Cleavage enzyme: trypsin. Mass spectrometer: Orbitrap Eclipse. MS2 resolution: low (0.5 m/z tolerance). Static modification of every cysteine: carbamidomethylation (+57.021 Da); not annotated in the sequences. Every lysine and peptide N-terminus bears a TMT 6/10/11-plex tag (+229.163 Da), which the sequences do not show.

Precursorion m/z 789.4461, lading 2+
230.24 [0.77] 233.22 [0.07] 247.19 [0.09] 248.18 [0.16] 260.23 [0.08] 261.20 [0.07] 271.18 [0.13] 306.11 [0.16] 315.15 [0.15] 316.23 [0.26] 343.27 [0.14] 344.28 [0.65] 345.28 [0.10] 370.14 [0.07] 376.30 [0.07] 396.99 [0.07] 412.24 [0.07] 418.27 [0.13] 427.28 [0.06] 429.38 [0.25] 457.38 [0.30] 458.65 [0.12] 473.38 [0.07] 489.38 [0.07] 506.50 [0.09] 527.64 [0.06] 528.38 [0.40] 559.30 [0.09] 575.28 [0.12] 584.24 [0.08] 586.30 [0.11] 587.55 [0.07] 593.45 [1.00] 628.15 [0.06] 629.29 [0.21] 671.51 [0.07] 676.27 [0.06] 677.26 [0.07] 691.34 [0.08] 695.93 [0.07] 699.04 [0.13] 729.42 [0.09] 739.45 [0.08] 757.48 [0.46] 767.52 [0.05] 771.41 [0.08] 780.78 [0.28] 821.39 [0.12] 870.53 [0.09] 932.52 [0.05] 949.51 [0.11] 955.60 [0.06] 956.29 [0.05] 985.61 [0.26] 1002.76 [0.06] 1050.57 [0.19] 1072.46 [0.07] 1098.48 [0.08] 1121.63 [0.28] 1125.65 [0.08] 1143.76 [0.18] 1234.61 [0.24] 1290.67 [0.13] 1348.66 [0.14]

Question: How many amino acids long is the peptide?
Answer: Residue count: 12.

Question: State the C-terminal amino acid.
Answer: The residue is arginine (R).

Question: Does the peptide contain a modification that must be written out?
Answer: Nope.

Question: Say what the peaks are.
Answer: 506.50 y4, 593.45 y5, 821.39 y7, 949.51 y8, 1050.57 y9, 1121.63 y10, 1234.61 y11, 344.28 b1, 457.38 b2, 528.38 b3, 629.29 b4, 757.48 b5, 870.53 b6, 985.61 b7, 1143.76 b9, 1290.67 b10, 271.18 y2-NH3, 418.27 y3-NH3, 489.38 y4-NH3, 575.28 y5-H2O, 691.34 y6-NH3, 932.52 y8-NH3, 739.45 b5-H2O, 1125.65 b9-H2O, 316.23 a1, 429.38 a2, 729.42 a5, 780.78 prec-H2O++

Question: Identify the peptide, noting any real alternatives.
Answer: NLATQLDSAFIR, probability 99%

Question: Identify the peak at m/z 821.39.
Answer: The peak at m/z 821.39 is y7: the last 7 residues (LDSAFIR), charge 1+.